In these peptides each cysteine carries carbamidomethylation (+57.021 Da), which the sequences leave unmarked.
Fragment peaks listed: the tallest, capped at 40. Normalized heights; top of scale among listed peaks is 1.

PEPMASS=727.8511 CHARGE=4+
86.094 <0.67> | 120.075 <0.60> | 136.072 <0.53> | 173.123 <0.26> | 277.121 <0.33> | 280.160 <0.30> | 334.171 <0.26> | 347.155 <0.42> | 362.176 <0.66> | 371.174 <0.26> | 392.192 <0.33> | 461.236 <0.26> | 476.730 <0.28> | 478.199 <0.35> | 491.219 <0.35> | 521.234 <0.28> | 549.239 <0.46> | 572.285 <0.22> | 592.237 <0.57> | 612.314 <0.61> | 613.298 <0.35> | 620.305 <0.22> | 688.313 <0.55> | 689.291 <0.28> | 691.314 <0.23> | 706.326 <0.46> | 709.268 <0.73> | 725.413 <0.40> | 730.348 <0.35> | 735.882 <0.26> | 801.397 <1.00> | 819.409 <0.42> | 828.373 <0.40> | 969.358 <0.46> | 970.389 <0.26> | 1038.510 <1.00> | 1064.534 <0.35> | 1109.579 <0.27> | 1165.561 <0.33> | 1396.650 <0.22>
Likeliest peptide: (pyro)-QIHEGASLPFFEVFVDAPLHVCEQR
Confidence: 0.90
Mods: cyclisation to pyroglutamate on the N-terminus
Formula: C133H194N34O38S
Calculated mass: 2907.4014 Da
Backbone bonds with an ion: 8 of 24
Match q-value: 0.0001
Taxon: Homo sapiens
Stretches of unproven order: Q1-H3, G5-S7, P9-A17, P18-L19, C22-R25
Fragment matches: imm. L/I = 86.094; b3 = 362.176; int PFF = 392.192; int VFVD = 461.236; b4 = 491.219; int PFFE = 521.234; y4 = 592.237; int PFFEV = 620.305; b7-H2O = 688.313; b7-NH3 = 689.291; y5 = 691.314; b7 = 706.326; b8-H2O = 801.397; b8 = 819.409; y6 = 828.373; y8 = 1038.510

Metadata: organism=Homo sapiens. Conditions of this sample: strain: 201B7 induced pluripotent stem cell line (passage 32); material: cell lysate tryptic digest. Proteins were cut into peptides with trypsin. Instrument: TripleTOF 5600.